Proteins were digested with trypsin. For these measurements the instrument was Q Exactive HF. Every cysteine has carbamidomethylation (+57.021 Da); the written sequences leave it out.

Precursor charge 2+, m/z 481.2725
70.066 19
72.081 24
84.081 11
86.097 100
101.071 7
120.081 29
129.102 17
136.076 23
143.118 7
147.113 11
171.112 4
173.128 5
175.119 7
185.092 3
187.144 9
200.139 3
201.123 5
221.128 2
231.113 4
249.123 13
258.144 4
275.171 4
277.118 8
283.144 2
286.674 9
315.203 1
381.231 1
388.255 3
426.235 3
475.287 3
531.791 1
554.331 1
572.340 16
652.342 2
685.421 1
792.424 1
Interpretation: EFIPSIQK, 99%
Formula: C45H72N10O13
Theoretical neutral mass: 960.5280 Da
Mass error: +2.5 ppm
Explained intensity: 75%
Backbone bonds with an ion: 6 of 7
Identified fragments: 147.113 (y1), 275.171 (y2), 388.255 (y3), 475.287 (y4), 572.340 (y5), 286.674 (y5^2), 685.421 (y6), 277.118 (b2), 129.102 (y1-18), 258.144 (y2-17), 554.331 (y5-18), 249.123 (a2), 173.128 (int SI-28), 185.092 (int PS), 201.123 (int SI), 426.235 (int PSIQ), 70.066 (immonium P), 84.081 (immonium K-17), 86.097 (immonium L/I), 101.071 (immonium Q), 120.081 (immonium F)